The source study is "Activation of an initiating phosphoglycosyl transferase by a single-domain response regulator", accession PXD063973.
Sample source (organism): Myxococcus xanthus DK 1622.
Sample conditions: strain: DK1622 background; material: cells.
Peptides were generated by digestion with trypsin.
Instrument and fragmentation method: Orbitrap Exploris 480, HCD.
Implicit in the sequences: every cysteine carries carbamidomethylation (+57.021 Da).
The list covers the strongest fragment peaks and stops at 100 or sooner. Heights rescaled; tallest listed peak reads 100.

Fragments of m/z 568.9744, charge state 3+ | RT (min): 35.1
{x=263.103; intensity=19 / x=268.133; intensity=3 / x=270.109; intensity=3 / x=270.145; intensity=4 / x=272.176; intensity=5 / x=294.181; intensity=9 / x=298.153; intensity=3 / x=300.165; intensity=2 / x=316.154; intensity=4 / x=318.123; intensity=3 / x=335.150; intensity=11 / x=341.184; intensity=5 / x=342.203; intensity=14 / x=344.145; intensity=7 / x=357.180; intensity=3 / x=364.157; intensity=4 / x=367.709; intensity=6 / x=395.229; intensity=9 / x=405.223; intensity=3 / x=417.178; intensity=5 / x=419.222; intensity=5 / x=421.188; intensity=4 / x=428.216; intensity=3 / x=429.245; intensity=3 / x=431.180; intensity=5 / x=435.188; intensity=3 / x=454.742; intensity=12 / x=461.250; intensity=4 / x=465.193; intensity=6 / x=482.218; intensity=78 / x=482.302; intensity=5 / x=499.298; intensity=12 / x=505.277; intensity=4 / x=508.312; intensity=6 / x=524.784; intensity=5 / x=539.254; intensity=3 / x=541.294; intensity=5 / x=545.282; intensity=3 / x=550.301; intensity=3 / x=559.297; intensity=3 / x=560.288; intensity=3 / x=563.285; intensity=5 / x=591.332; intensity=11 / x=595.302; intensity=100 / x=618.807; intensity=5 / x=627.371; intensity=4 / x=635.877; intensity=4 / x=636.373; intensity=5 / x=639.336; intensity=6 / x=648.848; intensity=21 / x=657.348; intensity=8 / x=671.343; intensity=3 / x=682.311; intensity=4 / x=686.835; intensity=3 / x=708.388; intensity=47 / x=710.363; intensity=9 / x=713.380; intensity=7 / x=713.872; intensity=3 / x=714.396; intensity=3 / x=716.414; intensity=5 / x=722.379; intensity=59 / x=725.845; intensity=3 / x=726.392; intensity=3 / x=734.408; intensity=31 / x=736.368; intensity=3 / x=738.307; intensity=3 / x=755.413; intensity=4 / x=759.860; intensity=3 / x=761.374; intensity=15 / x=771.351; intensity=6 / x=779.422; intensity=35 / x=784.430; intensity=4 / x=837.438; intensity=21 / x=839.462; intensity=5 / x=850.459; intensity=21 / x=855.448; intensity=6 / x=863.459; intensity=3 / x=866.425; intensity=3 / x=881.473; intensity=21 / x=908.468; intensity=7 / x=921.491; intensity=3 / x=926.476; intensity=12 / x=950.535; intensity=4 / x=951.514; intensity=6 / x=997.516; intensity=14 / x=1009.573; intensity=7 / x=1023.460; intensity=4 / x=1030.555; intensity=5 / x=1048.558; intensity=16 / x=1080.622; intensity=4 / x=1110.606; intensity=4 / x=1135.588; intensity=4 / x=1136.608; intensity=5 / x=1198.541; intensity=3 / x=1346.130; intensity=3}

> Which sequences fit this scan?
- LLDVESPTAAIIFCR (probable)

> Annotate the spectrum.
270.145  int. PTA
298.153  y4++
318.123  y2-NH3
335.150  y2
341.184  int. PTAA
342.203  b3
344.145  int. DVE
421.188  int. IFC
431.180  int. DVES
465.193  y3-NH3
482.218  y3
524.784  y9++
559.297  y10-H2O++
595.302  y4
639.336  b6-H2O
657.348  b6
708.388  y5
779.422  y6
837.438  b8-H2O
850.459  y7
855.448  b8
908.468  b9-H2O
926.476  b9
951.514  y8
997.516  b10
1030.555  y9-H2O
1048.558  y9
1110.606  b11
1135.588  y10